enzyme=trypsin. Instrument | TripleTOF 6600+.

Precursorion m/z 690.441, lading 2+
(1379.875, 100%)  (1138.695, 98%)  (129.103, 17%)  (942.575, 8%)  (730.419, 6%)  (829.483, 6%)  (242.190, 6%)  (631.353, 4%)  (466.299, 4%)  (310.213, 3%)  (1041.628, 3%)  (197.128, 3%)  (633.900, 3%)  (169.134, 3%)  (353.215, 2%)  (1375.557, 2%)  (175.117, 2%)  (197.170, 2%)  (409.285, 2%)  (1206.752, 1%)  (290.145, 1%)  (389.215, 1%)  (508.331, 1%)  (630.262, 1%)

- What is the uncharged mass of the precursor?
  By the relation M = (m/z − 1.00728) × 2, M is 1378.867 Da.

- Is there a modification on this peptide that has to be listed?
  Nope.

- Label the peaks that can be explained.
  175.117: y1 | 290.145: y2 | 389.215: y3 | 631.353: y5 | 730.419: y6 | 829.483: y7 | 942.575: y8 | 1041.628: y9 | 1138.695: y10 | 633.900: y11^2+ | 242.190: b2 | 1379.875: parent | 169.134: int. PV-CO | 197.128: int. PV | 310.213: int. PVL | 409.285: int. PVLV

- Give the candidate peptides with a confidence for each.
  IKPVLVVNKVDR, probability 99%